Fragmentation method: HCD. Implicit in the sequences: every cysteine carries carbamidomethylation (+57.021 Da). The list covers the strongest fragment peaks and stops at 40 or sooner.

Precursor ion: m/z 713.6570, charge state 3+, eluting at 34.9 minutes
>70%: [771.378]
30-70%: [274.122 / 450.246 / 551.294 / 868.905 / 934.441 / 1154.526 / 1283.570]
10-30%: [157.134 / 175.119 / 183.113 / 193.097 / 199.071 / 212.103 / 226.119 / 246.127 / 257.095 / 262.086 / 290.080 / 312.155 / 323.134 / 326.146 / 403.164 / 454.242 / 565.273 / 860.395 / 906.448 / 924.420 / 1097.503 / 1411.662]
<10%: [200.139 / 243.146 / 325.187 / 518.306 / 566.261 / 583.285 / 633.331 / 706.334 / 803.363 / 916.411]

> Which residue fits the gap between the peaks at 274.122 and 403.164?
The residue matching the gap of 129.042 is glutamate (E), residue mass 129.043.

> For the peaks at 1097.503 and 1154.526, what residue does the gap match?
Delta = 57.023; match: glycine (G) (residue mass 57.021).

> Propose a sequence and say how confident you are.
LCEPNNKEGYYGYTGAFR
Conf.: confident, 99%

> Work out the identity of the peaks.
m/z 175.119: y1
m/z 212.103: internal PN
m/z 243.146: internal NK
m/z 246.127: a2
m/z 262.086: internal CE-CO
m/z 274.122: b2
m/z 290.080: internal CE
m/z 326.146: internal PNN
m/z 403.164: b3
m/z 450.246: y4
m/z 454.242: internal PNNK
m/z 551.294: y5
m/z 583.285: internal PNNKE
m/z 706.334: y12²⁺
m/z 771.378: y7
m/z 860.395: y15-NH3²⁺
m/z 868.905: y15²⁺
m/z 924.420: y16-H2O²⁺
m/z 934.441: y8
m/z 1097.503: y9
m/z 1154.526: y10
m/z 1283.570: y11
m/z 1411.662: y12

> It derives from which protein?
Serotransferrin (TF, P02787), residues 524 to 541.

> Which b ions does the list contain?
b2 and b3.

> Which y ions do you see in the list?
y1, y4, y5, y7, y8, y9, y10, y11, y12 and y15.

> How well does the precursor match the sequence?
The theoretical value, m/z 713.6582, yields a relative error of -1.7 ppm.